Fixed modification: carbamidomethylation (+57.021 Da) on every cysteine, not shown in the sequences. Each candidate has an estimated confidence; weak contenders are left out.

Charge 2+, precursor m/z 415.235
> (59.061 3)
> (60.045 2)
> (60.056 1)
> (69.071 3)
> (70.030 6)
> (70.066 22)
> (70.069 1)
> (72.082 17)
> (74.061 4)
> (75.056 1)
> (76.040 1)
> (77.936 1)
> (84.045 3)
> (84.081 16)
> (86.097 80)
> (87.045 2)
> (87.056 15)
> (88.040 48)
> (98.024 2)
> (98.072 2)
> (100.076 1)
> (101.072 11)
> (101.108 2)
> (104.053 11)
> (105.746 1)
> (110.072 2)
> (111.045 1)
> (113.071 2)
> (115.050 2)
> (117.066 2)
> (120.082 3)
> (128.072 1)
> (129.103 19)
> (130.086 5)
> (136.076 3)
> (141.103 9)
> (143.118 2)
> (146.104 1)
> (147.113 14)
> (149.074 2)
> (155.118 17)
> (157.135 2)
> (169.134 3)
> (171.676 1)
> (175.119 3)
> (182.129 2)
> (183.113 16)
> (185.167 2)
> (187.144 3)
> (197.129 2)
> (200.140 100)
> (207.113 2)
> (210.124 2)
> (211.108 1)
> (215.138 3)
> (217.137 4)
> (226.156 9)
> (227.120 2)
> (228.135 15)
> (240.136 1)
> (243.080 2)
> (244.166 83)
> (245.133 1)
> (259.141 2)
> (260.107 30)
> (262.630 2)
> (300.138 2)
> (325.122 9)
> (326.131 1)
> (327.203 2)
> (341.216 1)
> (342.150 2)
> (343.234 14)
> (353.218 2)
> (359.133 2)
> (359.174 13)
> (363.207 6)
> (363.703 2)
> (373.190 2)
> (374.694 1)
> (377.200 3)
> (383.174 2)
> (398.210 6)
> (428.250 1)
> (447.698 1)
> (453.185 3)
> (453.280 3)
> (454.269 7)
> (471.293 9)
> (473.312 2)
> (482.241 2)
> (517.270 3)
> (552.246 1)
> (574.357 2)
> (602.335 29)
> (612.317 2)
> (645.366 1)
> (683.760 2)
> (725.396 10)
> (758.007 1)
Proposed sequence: NIMQVPK
Match confidence: 99%
PTMs: none; Molecular formula: C36H64N10O10S; Monoisotopic mass: 828.4528 Da; Explained intensity: 69%; Backbone bonds with an ion: 5 of 6; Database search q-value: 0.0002; Protein: Large ribosomal subunit protein uL5 (rplE, B0MGU9); Precursor neutral mass: 828.455 Da; Order taken from the database: N1-I2
What each peak is: 200.14 [a2+], 244.17 [y2+], 86.10 [L/I immonium], 260.11 [int(MQ)], 602.34 [y5+], 70.07 [P immonium], 129.10 [y1-H2O+], 72.08 [V immonium], 84.08 [K-NH3 immonium], 87.06 [a1+], 228.14 [b2+], 147.11 [y1+], 343.23 [y3+], 359.17 [b3+], 104.05 [M immonium], 101.07 [Q immonium], 226.16 [y2-H2O+], 471.29 [y4+], 454.27 [y4-NH3+], 130.09 [y1-NH3+], 217.14 [int(IM-CO)], 84.05 [Q-NH3 immonium], 453.28 [y4-H2O+], 169.13 [int(VP-CO)], 197.13 [int(VP)], 210.12 [b2-H2O+], 373.19 [int(IMQ)], 342.15 [b3-NH3+], 101.11 [K immonium], 245.13 [int(IM)], 211.11 [b2-NH3+]

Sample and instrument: Species listed for the study: Anaerostipes caccae and Pseudoramibacter alactolyticus. Sample conditions: material: cells; time: mid-exponential phase. Digested with trypsin. Spectra were acquired by HCD fragmentation; the instrument was Q Exactive.